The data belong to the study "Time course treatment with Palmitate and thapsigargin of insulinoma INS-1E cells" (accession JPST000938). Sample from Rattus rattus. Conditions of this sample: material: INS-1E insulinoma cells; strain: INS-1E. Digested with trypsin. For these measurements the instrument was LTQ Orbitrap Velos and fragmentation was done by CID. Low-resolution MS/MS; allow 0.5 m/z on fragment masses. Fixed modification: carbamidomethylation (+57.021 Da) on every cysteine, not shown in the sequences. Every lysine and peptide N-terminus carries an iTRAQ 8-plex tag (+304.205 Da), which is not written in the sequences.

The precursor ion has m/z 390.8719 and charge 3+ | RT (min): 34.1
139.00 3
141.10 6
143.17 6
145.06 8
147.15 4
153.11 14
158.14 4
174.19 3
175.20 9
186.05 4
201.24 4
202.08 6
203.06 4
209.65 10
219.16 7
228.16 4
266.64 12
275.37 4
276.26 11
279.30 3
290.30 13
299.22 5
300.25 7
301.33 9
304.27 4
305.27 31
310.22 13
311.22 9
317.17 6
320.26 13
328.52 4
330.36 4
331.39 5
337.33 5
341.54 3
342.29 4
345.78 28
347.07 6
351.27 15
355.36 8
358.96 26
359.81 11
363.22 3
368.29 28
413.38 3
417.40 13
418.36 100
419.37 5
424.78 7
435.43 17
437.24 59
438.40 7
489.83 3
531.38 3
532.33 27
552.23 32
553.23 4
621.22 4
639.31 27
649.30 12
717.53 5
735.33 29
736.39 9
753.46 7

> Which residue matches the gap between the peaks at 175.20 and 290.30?
The peaks are 115.10 apart, matching aspartate (D) with residue mass 115.03.

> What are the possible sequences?
#1 LNSDFDR, confident, 99%

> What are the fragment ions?
158.14 y1-NH3, 175.20 y1, 290.30 y2, 320.26 y5^2, 358.96 b4-H2O^2, 418.36 b1, 419.37 b1 isotope, 437.24 y3, 438.40 y3 isotope, 532.33 b2, 552.23 y4, 553.23 y4 isotope, 639.31 y5, 735.33 y6-H2O, 736.39 y6-H2O isotope, 753.46 y6

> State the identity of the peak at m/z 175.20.
The peak at m/z 175.20 is y1: the last residue (R), charge 1+.

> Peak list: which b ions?
b1 and b2.

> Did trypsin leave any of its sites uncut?
There are none.